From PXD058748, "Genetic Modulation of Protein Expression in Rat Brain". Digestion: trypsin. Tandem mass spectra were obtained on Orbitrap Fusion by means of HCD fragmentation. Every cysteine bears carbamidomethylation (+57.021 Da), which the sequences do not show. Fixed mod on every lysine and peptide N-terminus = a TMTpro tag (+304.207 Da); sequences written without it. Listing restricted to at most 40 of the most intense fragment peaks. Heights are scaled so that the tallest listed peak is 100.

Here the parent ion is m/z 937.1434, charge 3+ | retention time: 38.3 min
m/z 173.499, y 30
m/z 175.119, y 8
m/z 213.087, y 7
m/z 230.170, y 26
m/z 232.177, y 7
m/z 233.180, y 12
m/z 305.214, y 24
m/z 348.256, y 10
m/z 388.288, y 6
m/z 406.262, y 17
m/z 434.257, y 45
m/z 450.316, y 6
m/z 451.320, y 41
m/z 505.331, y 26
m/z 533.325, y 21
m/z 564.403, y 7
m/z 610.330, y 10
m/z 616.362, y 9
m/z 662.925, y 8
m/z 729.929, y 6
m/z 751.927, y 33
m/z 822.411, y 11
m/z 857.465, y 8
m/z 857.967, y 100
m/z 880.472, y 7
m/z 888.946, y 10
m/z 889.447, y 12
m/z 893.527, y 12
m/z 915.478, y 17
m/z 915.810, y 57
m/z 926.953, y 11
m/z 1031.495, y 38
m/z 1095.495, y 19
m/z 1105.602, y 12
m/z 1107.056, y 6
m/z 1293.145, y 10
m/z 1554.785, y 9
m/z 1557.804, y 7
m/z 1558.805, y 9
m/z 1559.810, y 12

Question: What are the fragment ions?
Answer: 451.320 = y1 +K, 564.403 = y2 +I, 893.527 = y5 +EEA, 1105.602 = y7 +PD, 751.927 = y10^2 +LQR, 857.967 = y12^2 +PD, 915.478 = y13^2 +D, 434.257 = b1 +E, 533.325 = b2 +V, 1095.495 = b7, 616.362 = b3-CH4SO, 1031.495 = b7-CH4SO, 406.262 = a1, 505.331 = a2, 915.810 = precursor-CH4SO^3, 213.087 = int DP, 610.330 = int PDLQR, 305.214 = intact tag

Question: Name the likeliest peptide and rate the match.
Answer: EVM(ox)NADDPDLQRPDEEAIK (99%)